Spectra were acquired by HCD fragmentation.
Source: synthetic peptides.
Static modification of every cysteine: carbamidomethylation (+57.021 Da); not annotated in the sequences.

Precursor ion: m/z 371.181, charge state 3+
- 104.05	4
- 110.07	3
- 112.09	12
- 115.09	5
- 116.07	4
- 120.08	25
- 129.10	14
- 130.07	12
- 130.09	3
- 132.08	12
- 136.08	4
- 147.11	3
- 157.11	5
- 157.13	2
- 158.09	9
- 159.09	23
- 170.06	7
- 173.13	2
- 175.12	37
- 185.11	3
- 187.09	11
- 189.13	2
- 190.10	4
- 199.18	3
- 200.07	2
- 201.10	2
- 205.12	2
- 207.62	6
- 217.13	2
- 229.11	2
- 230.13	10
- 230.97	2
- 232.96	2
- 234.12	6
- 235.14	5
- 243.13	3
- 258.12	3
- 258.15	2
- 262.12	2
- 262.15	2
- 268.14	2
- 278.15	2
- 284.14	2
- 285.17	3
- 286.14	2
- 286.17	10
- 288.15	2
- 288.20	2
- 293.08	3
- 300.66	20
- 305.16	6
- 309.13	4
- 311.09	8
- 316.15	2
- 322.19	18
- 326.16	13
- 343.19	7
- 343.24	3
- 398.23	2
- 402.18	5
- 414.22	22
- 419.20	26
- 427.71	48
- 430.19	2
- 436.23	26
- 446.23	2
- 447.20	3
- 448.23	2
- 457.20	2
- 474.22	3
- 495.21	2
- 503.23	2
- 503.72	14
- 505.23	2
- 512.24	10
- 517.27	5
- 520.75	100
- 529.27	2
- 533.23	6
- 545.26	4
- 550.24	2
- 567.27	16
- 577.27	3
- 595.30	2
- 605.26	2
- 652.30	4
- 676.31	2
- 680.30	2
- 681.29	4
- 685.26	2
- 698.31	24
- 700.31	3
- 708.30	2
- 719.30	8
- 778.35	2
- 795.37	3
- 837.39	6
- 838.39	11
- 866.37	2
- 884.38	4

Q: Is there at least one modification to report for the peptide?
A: The answer is no.

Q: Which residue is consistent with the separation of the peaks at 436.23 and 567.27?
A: The step is 131.04; methionine (M) has residue mass 131.04 and matches it.

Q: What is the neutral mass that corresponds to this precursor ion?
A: 1110.521 Da, calculated as (m/z − 1.00728) × 3.

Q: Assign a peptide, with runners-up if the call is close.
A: AWRMMNFR
Estimated confidence: high
Next best: n/a

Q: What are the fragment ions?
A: 104.05 is imm(M) | 112.09 is imm(R-NH3) | 120.08 is imm(F) | 157.11 is y(1)-H2O | 158.09 is y(1)-NH3 | 159.09 is imm(W) | 175.12 is y(1) | 207.62 is b(3)++ | 230.13 is a(2) | 234.12 is internal NF-CO | 258.12 is b(2) | 262.12 is internal NF | 284.14 is y(4)++ | 288.15 is internal RM | 305.16 is y(2)-NH3 | 322.19 is y(2) | 343.19 is internal WR | 414.22 is b(3) | 427.71 is y(6)++ | 436.23 is y(3) | 512.24 is y(7)-NH3++ | 517.27 is a(4) | 520.75 is y(7)++ | 545.26 is b(4) | 550.24 is y(4)-NH3 | 567.27 is y(4) | 605.26 is internal WRMM | 676.31 is b(5) | 681.29 is y(5)-NH3 | 698.31 is y(5) | 837.39 is y(6)-NH3